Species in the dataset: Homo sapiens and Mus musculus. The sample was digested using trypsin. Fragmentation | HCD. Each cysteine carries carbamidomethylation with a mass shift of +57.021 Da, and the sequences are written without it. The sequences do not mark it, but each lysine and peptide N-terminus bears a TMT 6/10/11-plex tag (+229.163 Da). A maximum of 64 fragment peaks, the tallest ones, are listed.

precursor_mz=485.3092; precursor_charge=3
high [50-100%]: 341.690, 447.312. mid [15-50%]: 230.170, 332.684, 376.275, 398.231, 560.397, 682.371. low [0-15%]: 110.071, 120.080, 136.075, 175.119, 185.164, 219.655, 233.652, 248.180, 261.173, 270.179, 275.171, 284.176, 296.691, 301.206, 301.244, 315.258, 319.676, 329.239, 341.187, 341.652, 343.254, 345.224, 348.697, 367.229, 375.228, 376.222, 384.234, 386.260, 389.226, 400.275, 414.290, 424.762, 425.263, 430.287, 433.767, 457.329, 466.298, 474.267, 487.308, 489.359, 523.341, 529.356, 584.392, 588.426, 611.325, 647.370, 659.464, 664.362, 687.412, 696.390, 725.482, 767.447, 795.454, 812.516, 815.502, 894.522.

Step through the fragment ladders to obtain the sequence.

The precursor appears at m/z 485.3092 with charge 3+; its neutral mass is 1452.906 Da.

The y ladder begins at 19.018 (water plus a proton) and is read from the C-terminus:
y1 376.275: +357.257 = K(+229.16)
y2 447.312: +71.037 = A
y3 560.397: +113.085 = L/I
y4 659.464: +99.067 = V
Subtracting the last y ion from MH+: 794.45 = residues left unassigned

b-ion series, N-terminus onward, starting at 1.007 (a proton):
b1 329.239: +328.232 = V with the terminal +229.16
b2 466.298: +137.059 = H
b4 682.371: +216.073 = maybe D + T, or E + S; order not shown
b5 795.454: +113.083 = L/I
b6 894.522: +99.068 = V
Final b -> MH+ less water: 541.38 = residues left unassigned

Putting the steps together: VH[216.073 Da]LVLAK. This is not a full sequence. Mass does not tell L from I, so L stands for either.

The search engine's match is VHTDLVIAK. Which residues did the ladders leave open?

Gap 216.073 -> TD (216.075)
Total: 1452.907 Da calculated, 1452.906 Da from the precursor.

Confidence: confident
Peak annotations: y1 376.275, y2 447.312, y3 560.397, y4 659.464, b1 329.239, b2 466.298, b2^2 233.652, b3^2 284.176, b4 682.371, b4^2 341.690, b5 795.454, b5^2 398.231, b6 894.522, y2-NH3 430.287, b3-H2O^2 275.171, b4-H2O 664.362, b4-H2O^2 332.684, b5-H2O^2 389.226, a1 301.244, immonium H 110.071, whole tag 230.170